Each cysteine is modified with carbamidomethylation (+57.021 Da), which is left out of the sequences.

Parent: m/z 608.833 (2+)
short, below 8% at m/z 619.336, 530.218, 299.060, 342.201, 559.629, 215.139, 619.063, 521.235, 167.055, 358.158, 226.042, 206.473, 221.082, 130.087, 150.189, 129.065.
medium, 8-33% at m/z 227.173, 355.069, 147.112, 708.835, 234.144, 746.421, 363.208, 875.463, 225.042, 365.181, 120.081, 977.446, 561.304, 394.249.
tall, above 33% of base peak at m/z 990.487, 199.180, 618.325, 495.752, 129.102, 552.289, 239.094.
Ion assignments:
| m/z | ion |
|---|---|
| 147.112 | y1 +K |
| 234.144 | y2 +S |
| 365.181 | y3 +M |
| 561.304 | y5 +PV |
| 618.325 | y6 +G |
| 746.421 | y7 +K |
| 875.463 | y8 +E |
| 990.487 | y9 +D |
| 495.752 | y9++ |
| 552.289 | y10++ +I |
| 227.173 | b2 +II |
| 342.201 | b3 +D |
| 129.102 | y1-H2O |
| 130.087 | y1-NH3 |
| 199.180 | a2 |
| 358.158 | int. IDE |
Peptide call: IIDEKGPVMSK 99%
Modifications: none
Protein: Kinetochore-associated protein DSN1 homolog (DSN1, Q9H410)
Protein's organism: Homo sapiens
Neutral mass: 1215.651 Da

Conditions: The sample originates from Homo sapiens. Fragmented by HCD.